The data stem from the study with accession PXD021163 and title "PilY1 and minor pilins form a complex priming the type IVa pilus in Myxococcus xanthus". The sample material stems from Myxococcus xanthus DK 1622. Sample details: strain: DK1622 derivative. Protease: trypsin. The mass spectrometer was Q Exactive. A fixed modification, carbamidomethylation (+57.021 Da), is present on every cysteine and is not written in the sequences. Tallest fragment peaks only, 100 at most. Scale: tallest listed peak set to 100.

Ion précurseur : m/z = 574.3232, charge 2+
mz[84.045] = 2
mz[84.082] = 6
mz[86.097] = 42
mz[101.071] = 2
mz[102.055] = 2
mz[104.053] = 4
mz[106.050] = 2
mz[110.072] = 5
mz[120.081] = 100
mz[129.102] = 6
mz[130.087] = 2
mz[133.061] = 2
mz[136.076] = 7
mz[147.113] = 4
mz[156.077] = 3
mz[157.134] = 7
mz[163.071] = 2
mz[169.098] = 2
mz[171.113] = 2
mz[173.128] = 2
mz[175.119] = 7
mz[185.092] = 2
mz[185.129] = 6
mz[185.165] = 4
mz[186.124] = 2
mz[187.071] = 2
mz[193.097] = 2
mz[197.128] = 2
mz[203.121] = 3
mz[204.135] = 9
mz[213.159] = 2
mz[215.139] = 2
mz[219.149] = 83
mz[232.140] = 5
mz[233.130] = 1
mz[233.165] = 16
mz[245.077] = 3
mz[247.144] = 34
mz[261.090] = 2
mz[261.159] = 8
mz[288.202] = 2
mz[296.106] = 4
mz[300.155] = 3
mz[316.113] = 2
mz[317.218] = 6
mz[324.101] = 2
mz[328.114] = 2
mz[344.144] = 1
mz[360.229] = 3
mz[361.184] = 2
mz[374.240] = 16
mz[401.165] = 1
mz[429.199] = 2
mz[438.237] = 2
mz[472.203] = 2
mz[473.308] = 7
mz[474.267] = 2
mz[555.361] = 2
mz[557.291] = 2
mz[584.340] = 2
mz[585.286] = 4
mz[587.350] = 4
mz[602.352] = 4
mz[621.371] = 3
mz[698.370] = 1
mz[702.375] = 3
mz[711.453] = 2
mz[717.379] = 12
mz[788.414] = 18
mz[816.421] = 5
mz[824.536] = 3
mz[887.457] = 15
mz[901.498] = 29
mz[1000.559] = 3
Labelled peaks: y(1)+ +K 147.113 | y(2)+ +G 204.135 | y(3)+ +L 317.218 | y(4)+ +G 374.240 | y(5)+ +V 473.308 | y(6)+ +E 602.352 | y(7)+ +D 717.379 | y(8)+ +A 788.414 | y(9)+ +L 901.498 | y(10)+ +V 1000.559 | b(2)+ +FV 247.144 | b(3)+ +L 360.229 | y(1)-H2O+ 129.102 | y(1)-NH3+ 130.087 | y(2)-H2O+ 186.124 | y(6)-H2O+ 584.340 | a(2)+ 219.149 | internal LA-CO 157.134 | internal GL 171.113 | internal LA 185.129 | internal VL-CO 185.165 | internal AD 187.071 | internal VL 213.159 | internal DE 245.077 | internal LAD 300.155 | internal ADE 316.113 | internal DEV 344.144 | internal DEVG 401.165 | internal LADE 429.199 | immonium E-H2O 84.045 | immonium K-NH3 84.082 | immonium L/I 86.097 | immonium E 102.055 | immonium F 120.081
Match: FVLADEVGLGK
How sure: 0.99
Alternatives: none
PTMs: none | Elemental formula: C53H86N12O16 | Calculated monoisotopic mass: 1146.6285 Da | Matched intensity: 75% | Backbone bonds with an ion: 10 of 10 | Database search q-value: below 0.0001 | Protein: RNA polymerase-associated protein RapA (MXAN_0737, Q1DEC0) | Location: 181-191 | Organism: Myxococcus xanthus | Neutral mass: 1146.632 Da | Order not shown by the fragments: none